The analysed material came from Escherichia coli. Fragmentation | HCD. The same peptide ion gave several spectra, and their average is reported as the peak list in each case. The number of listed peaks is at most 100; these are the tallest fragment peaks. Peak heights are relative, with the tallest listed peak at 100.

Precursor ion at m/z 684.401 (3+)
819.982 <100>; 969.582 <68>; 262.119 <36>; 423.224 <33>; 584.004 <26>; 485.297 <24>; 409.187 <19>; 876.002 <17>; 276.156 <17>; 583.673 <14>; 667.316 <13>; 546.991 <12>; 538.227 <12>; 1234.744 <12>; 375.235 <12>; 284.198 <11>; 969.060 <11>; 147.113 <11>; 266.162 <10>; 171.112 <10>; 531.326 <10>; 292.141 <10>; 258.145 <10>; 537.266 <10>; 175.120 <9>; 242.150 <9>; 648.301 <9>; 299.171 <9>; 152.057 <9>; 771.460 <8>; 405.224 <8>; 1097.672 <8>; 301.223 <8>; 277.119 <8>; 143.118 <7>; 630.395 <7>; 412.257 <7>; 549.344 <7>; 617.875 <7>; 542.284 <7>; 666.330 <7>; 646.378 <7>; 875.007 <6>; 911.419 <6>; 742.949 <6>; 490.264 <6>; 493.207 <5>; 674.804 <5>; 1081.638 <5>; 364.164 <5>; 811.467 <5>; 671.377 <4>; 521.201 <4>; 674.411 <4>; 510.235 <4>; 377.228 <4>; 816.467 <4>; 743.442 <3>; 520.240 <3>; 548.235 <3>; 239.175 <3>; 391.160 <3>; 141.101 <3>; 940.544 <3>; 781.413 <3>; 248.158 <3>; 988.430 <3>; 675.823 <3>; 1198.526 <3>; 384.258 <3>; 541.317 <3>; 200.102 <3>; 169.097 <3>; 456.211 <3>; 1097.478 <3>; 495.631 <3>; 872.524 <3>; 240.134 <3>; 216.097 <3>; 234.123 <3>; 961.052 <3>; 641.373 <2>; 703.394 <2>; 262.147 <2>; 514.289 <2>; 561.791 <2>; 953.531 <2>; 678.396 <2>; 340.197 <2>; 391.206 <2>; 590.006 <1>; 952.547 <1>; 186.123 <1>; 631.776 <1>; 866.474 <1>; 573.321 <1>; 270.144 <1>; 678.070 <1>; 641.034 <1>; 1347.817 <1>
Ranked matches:
1) IGIQPGHIHKPGK[+58.0055]VGIVSR (99%)
PTMs: carboxymethylation on K13
Molecular formula: C92H155N29O24
Calculated mass: 2050.1800 Da
Matched intensity: 28%
Bond coverage: 13 of 18
Protein match: Succinate--CoA ligase [ADP-forming] subunit alpha (sucD, P0AGE9)
Protein positions: 135-153
Taxon: Escherichia coli
Fragment matches: 143.12 is a2, 171.11 is b2, 175.12 is y1, 262.15 is y2, 266.16 is y5++, 284.20 is b3, 292.14 is internal PGH, 299.17 is internal GIQ, 384.26 is a4, 405.22 is internal PGHI, 412.26 is b4, 514.29 is y5-NH3, 531.33 is y5, 541.32 is b10++, 542.28 is internal PGHIH, 590.01 is y16+++, 630.40 is y6, 678.40 is precursor-H2O+++, 703.39 is b7, 743.44 is y13++, 811.47 is y15-H2O++, 816.47 is b8, 876.00 is y16-NH3++, 952.55 is y9-H2O, 953.53 is b9, 961.05 is y18-NH3++, 969.58 is y18++, 1081.64 is b10